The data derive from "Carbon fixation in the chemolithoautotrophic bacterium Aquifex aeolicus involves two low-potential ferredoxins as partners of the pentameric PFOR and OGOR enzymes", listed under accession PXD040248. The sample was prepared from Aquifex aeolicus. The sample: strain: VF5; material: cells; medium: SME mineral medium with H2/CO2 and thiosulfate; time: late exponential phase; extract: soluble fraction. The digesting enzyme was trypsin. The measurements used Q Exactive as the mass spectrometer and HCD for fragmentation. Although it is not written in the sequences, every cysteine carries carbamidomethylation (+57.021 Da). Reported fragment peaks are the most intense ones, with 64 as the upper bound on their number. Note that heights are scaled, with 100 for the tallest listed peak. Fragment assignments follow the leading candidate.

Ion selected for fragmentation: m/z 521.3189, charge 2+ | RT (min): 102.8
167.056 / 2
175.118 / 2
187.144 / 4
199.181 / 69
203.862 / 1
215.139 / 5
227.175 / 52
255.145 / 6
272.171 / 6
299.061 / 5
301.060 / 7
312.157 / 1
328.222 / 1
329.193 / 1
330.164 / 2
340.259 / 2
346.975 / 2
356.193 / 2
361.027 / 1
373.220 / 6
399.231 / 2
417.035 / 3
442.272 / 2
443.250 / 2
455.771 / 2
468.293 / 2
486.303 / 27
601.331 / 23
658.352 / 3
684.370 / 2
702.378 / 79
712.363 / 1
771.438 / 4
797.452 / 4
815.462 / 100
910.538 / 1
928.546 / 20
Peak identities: 175.118 [y1]; 272.171 [y2]; 373.220 [y3]; 486.303 [y4]; 601.331 [y5]; 702.378 [y6]; 815.462 [y7]; 928.546 [y8]; 227.175 [b2]; 340.259 [b3]; 255.145 [y2-NH3]; 356.193 [y3-NH3]; 468.293 [y4-H2O]; 684.370 [y6-H2O]; 797.452 [y7-H2O]; 399.231 [y7-H2O^2+]; 910.538 [y8-H2O]; 455.771 [y8-H2O^2+]; 199.181 [a2]; 187.144 [internal IT-CO]; 215.139 [internal IT]; 312.157 [internal ITD-H2O]; 328.222 [internal LIT]; 330.164 [internal ITD]; 443.250 [internal LITD]
Sequences that fit:
#1 ILITDLTPR [0.99]
PTMs: none | Elemental formula: C47H84N12O14 | Calculated monoisotopic mass: 1040.6230 Da | Precursor error: +0.2 ppm | Share of listed intensity explained: 93% | Cleavages seen: 8 of 8 | Source protein: Pyruvate carboxylase c-terminal domain (pycA, O67484) | Location: 27-35 | Protein's organism: Aquifex aeolicus | Measured neutral mass: 1040.623 Da | Order taken from the database: none